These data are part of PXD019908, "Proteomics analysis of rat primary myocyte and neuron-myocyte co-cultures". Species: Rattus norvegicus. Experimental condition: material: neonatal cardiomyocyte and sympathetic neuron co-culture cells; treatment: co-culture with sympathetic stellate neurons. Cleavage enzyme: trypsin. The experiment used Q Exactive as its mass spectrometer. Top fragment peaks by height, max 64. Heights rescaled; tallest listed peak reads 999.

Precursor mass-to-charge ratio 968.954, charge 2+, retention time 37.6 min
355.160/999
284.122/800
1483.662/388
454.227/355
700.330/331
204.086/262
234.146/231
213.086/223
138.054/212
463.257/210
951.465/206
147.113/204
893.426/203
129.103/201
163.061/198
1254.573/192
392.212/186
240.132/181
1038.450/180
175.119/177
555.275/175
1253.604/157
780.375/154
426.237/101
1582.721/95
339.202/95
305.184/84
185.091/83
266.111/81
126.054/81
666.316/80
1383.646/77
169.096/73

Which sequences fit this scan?
* DPAAVTESKEESTEASASK 99%

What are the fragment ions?
  129.10 y1-H2O
  147.11 y1
  169.10 internal PA
  185.09 a2
  213.09 b2
  234.15 y2
  240.13 internal PAA
  266.11 b3-H2O
  284.12 b3
  305.18 y3
  339.20 internal PAAV
  355.16 b4
  392.21 y4
  454.23 b5
  463.26 y5
  555.28 b6
  666.32 b7-H2O
  780.38 y8
  1038.45 y10
  1253.60 y12
  1483.66 y14
  1582.72 y15

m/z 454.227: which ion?
Ion b5 is the peak at m/z 454.227: the first 5 residues (DPAAV), charge 1+.